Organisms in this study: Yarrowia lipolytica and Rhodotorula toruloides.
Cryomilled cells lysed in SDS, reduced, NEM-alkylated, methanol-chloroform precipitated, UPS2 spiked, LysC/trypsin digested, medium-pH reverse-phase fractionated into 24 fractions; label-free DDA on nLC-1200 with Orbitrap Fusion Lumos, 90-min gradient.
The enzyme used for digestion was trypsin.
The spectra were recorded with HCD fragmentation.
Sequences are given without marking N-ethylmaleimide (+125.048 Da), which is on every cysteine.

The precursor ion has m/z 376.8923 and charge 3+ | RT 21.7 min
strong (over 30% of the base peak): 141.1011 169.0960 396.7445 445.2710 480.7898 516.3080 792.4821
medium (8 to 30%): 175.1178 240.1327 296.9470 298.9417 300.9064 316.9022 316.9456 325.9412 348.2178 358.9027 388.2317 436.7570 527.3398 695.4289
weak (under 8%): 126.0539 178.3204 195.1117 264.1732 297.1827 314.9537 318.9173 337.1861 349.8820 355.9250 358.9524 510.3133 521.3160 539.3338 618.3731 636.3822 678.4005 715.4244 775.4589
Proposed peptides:
* PAAPPPAPVRR, 99%
Formula: C51H85N17O12; Theoretical neutral mass: 1127.6564 Da; Measured neutral mass: 1127.655 Da; Order taken from the database: P6-A7, P8-R10
Fragment matches: y8^2+ at 445.2710; y7^2+ at 396.7445; y9^2+ at 480.7898; b2 at 169.0960; a2 at 141.1011; y10^2+ at 516.3080; y7 at 792.4821; y6^2+ at 348.2178; y6 at 695.4289; y1 at 175.1178; b3 at 240.1327; y7-NH3^2+ at 388.2317; y4 at 527.3398; y8-NH3^2+ at 436.7570; y4^2+ at 264.1732; b4 at 337.1861; int. PPAPVR at 618.3731; y8^3+ at 297.1827; y6-NH3 at 678.4005; y7-NH3 at 775.4589; int. PAPVR at 521.3160; int. PP at 195.1117; y4-NH3 at 510.3133